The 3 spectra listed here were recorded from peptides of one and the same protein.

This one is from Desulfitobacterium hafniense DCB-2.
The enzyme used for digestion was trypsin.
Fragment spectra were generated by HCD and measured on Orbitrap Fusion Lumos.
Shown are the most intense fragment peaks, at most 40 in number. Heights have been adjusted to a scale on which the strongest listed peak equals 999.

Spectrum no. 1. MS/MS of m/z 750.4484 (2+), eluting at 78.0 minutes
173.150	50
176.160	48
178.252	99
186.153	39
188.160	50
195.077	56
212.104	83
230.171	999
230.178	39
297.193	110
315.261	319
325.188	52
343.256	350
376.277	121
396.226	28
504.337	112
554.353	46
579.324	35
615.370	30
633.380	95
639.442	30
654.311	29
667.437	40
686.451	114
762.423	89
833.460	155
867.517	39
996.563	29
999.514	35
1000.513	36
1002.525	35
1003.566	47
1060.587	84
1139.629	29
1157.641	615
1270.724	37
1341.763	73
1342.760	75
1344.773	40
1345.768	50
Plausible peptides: {"(tmt)-LPGGIAEEQK(tmt)": 0.99}
Assignments: 376.277: y(1); 504.337: y(2); 633.380: y(3); 762.423: y(4); 833.460: y(5); 1003.566: y(7); 1060.587: y(8); 1157.641: y(9); 579.324: y(9) 2+; 343.256: b(1); 554.353: b(4); 667.437: b(5); 867.517: b(7); 996.563: b(8); 615.370: y(3)-H2O; 1139.629: y(9)-H2O; 315.261: a(1); 639.442: a(5); 212.104: int. PGG; 325.188: int. PGGI; 396.226: int. PGGIA; 230.171: cleaved tag

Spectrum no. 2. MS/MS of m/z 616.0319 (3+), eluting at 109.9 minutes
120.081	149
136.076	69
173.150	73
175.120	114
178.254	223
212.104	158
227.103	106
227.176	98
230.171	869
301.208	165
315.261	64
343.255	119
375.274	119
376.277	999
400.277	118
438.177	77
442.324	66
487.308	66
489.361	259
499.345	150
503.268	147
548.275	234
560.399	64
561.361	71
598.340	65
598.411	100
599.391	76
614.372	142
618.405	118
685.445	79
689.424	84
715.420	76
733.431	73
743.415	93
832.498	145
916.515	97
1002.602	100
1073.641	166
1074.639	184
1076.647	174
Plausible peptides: {"(tmt)-LAFQPEIEEALK(tmt)": 0.99}
Assignments: 376.277: y(1); 489.361: y(2); 560.399: y(3); 343.255: b(1); 561.361: b(3); 689.424: b(4); 743.415: y(11)-H2O 2+; 315.261: a(1); 120.081: imm F; 230.171: cleaved tag

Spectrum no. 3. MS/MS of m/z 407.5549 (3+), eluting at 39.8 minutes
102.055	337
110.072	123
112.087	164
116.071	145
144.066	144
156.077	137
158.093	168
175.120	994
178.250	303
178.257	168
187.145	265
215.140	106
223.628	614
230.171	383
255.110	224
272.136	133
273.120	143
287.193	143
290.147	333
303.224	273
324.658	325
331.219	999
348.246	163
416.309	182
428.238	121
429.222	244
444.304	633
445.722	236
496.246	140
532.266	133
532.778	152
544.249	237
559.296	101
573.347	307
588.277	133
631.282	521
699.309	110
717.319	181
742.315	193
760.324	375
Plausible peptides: {"(tmt)-TIESDRDR": 0.99}
Assignments: 175.120: y(1); 290.147: y(2); 223.628: y(3) 2+; 324.658: y(5) 2+; 445.722: y(7) 2+; 331.219: b(1); 444.304: b(2); 573.347: b(3); 158.093: y(1)-NH3; 272.136: y(2)-H2O; 273.120: y(2)-NH3; 428.238: y(3)-H2O; 429.222: y(3)-NH3; 544.249: y(4)-NH3; 631.282: y(5)-NH3; 760.324: y(6)-NH3; 303.224: a(1); 416.309: a(2); 102.055: imm E; 112.087: imm R-NH3; 230.171: cleaved tag

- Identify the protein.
  Ferrous iron transport protein B (Dhaf_3459, B8FQ16).

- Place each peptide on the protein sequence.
  LAFQPEIEEALK (171-182), LPGGIAEEQK (188-197), TIESDRDR (410-417).

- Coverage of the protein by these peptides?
  30/715 residues (4%).